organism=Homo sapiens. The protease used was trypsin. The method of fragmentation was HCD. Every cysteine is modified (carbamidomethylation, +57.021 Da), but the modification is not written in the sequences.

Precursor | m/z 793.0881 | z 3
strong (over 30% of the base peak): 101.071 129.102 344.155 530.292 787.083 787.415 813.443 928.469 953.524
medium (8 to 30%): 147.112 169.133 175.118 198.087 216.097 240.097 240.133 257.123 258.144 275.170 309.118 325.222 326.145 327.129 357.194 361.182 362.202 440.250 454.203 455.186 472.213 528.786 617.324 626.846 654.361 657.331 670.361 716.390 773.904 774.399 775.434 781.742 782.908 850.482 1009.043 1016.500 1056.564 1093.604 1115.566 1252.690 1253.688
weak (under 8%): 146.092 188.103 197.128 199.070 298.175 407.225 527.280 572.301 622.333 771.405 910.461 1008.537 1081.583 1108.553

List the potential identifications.
QSQQPMKPISPVKDPVSPASQK
Match confidence: 99%

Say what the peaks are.
101.071 -> a1 | 129.102 -> y1-H2O | 147.112 -> y1 | 169.133 -> internal PV-CO | 188.103 -> a2 | 197.128 -> internal PV | 198.087 -> b2-H2O | 199.070 -> b2-NH3 | 216.097 -> b2 | 257.123 -> internal QQ | 258.144 -> y2-NH3 | 275.170 -> y2 | 298.175 -> internal PIS | 325.222 -> internal PVK | 326.145 -> b3-H2O | 327.129 -> b3-NH3 | 344.155 -> b3 | 357.194 -> internal PMK | 362.202 -> y3 | 407.225 -> y8^2+ | 440.250 -> internal PVKD | 454.203 -> b4-H2O | 455.186 -> b4-NH3 | 472.213 -> b4 | 528.786 -> y10^2+ | 530.292 -> y5 | 617.324 -> y6 | 626.846 -> y12^2+ | 654.361 -> internal PMKPIS | 670.361 -> y13^2+ | 716.390 -> y7 | 773.904 -> b14-H2O^2+ | 774.399 -> b14-NH3^2+ | 775.434 -> y15^2+ | 782.908 -> b14^2+ | 787.083 -> parent-H2O^3+ | 787.415 -> parent-NH3^3+ | 813.443 -> y8 | 910.461 -> y9-H2O | 928.469 -> y9 | 953.524 -> y18^2+ | 1008.537 -> b19^2+ | 1009.043 -> y19-NH3^2+ | 1056.564 -> y10 | 1081.583 -> y20^2+ | 1252.690 -> y12 | 1253.688 -> y12 isotope

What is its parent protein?
TP53-binding protein 1 (TP53BP1, Q12888), residues 1085 to 1106.

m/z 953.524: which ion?
The peak at m/z 953.524 is y18^2+: the last 18 residues (PMKPISPVKDPVSPASQK), charge 2+.

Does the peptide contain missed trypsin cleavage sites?
The count is 1, after K13.

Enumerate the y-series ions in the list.
y1, y2, y3, y5, y6, y7, y8, y9, y10, y12, y13, y15, y18 and y20.